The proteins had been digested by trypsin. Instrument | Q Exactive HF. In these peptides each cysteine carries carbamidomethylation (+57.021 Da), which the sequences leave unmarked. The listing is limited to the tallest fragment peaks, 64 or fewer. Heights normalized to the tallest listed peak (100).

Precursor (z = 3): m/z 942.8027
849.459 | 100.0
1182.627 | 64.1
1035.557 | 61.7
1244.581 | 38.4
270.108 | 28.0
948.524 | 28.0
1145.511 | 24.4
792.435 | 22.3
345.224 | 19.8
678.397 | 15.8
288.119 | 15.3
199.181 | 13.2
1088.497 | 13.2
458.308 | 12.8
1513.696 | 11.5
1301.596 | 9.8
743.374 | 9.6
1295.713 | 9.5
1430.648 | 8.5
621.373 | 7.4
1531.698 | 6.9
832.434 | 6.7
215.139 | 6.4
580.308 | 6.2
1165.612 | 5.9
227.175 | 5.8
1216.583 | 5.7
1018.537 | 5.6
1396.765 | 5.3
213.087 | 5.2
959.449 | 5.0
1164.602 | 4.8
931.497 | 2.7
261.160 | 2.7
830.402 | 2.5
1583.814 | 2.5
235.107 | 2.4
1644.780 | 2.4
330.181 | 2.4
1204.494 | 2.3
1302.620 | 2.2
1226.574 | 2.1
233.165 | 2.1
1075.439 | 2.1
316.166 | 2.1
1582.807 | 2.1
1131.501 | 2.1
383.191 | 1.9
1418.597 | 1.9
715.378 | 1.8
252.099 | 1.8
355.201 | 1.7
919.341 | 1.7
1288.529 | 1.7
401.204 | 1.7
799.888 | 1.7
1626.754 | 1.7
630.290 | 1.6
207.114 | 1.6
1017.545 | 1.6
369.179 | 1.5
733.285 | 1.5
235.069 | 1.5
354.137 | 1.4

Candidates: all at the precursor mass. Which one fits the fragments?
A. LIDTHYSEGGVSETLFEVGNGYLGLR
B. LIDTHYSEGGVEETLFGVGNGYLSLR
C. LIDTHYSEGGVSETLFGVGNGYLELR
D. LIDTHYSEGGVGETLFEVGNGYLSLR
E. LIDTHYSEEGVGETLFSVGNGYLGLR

Option E. Ion types: b and y; matched: 13 for A, 15 for B, 6 for C, 7 for D and 23 for E.

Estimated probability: 99%
Ions assigned:
345.224: y3+
458.308: y4+
621.373: y5+
678.397: y6+
792.435: y7+
849.459: y8+
948.524: y9+
1035.557: y10+
1182.627: y11+
1295.713: y12+
1396.765: y13+
227.175: b2+
580.308: b5+
743.374: b6+
830.402: b7+
959.449: b8+
1088.497: b9+
1145.511: b10+
1244.581: b11+
1301.596: b12+
1430.648: b13+
1531.698: b14+
1644.780: b15+
832.434: y8-NH3+
931.497: y9-NH3+
1017.545: y10-H2O+
1018.537: y10-NH3+
1165.612: y11-NH3+
1226.574: b11-H2O+
1513.696: b14-H2O+
1626.754: b15-H2O+
199.181: a2+
715.378: a6+
1216.583: a11+
207.114: FS-CO internal
215.139: TL internal
233.165: LF-CO internal
235.107: FS internal
261.160: LF internal
270.108: GET-H2O internal
288.119: GET internal
401.204: GETL internal